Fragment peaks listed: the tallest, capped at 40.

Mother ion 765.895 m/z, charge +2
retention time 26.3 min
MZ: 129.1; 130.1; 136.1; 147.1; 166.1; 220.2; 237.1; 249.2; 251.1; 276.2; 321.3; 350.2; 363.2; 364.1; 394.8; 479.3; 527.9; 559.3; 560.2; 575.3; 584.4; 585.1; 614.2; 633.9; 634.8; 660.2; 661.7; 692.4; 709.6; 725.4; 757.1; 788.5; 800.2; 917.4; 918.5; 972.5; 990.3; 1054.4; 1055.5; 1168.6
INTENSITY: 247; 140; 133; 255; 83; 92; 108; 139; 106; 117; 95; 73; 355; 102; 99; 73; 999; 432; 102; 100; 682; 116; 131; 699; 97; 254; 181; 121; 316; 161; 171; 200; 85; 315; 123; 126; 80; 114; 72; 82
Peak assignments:
y1-H2O	129.1
y1	147.1
a2	237.1
y2	276.2
y3	363.2
y7++	394.8
y9++	527.9
y5	559.3
y5 M+1	560.2
y10++	584.4
b5	614.2
y11++	633.9
y6	660.2
y12++	709.6
b6-H2O	725.4
precursor-H2O++	757.1
y7	788.5
y8	917.4
y8 M+1	918.5
b8	972.5
y9	1054.4
y9 M+1	1055.5
b10	1168.6
Peptide call: LC[+47.9847]VLHEKTPVSEK (high)
Monoisotopic mass: 1529.7759 Da | Explained intensity: 77% | Cleavages seen: 11 of 12 | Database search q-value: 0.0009 | Protein's organism: Bos taurus | Neutral mass: 1529.775 Da | Order not fixed by the main ion series: P9-V10

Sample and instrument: The sample originates from Xenopus laevis. The sample: material: egg extract; extract: biotinylated H3.3 N-terminal tail peptide pull-down, streptavidin beads. Cleaved with trypsin. Tandem mass spectra were obtained on Orbitrap Fusion by means of HCD fragmentation. Fragments were measured at unit resolution, so match them within 0.5 m/z.